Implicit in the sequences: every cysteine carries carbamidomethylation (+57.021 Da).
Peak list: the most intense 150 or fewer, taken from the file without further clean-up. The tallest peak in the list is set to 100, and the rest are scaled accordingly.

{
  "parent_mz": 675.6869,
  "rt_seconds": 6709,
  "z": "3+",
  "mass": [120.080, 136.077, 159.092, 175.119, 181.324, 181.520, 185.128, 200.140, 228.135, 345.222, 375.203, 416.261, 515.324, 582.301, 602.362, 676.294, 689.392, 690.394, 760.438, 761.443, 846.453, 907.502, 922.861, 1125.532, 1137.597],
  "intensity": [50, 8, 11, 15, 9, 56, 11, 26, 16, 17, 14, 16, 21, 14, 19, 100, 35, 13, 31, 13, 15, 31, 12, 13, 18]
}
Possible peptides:
  NLFVDWLTEFASSVAAVR [secure]
PTMs: none | Bonds covered: 11 of 17 | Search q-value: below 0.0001 | Taxon: Toxoplasma gondii | Neutral mass: 2024.039 Da
Peak annotations:
175.119 y1 +R
345.222 y3 +AV
416.261 y4 +A
515.324 y5 +V
602.362 y6 +S
689.392 y7 +S
760.438 y8 +A
907.502 y9 +F
1137.597 y11 +TE
228.135 b2 +NL
375.203 b3 +F
200.140 a2
120.080 imm. F
159.092 imm. W
690.394 y7 iso1
761.443 y8 iso1

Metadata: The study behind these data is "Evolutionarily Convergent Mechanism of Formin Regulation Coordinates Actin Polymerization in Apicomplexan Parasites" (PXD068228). The sample comes from Toxoplasma gondii ME49. The sample: strain: ME49; extract: in-gel tryptic digest. Proteins were cut into peptides with trypsin. The experiment used Orbitrap Eclipse as its mass spectrometer.